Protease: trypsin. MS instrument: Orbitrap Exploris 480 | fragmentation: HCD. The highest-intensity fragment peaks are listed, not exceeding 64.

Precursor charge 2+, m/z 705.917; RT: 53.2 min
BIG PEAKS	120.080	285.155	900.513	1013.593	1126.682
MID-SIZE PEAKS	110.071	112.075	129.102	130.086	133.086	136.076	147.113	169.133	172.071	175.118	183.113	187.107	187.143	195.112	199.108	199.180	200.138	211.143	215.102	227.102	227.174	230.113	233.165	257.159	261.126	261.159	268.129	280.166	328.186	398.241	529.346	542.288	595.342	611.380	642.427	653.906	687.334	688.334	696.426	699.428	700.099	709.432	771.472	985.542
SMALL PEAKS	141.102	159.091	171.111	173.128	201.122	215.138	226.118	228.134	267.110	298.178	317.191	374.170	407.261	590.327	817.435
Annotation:
175.12: y1 +R
529.35: y5
642.43: y6 +L
771.47: y7 +E
900.51: y8 +E
1013.59: y9 +I
1126.68: y10 +L
172.07: b2 +NG
285.16: b3 +L
398.24: b4 +L
611.38: y11-H2O²⁺
268.13: b3-NH3
257.16: a3
171.11: internal GL
199.18: internal LL-CO
227.17: internal LL
Sequences that fit:
  NGLLIEELGLLAR 0.99
PTMs: none | Formula: C63H111N17O19 | Monoisotopic mass: 1409.8242 Da | Share of listed intensity explained: 44% | Cleavages seen: 8 of 12 | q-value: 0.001 | Neutral mass: 1409.819 Da | Order taken from the database: N1-G2, G9-A12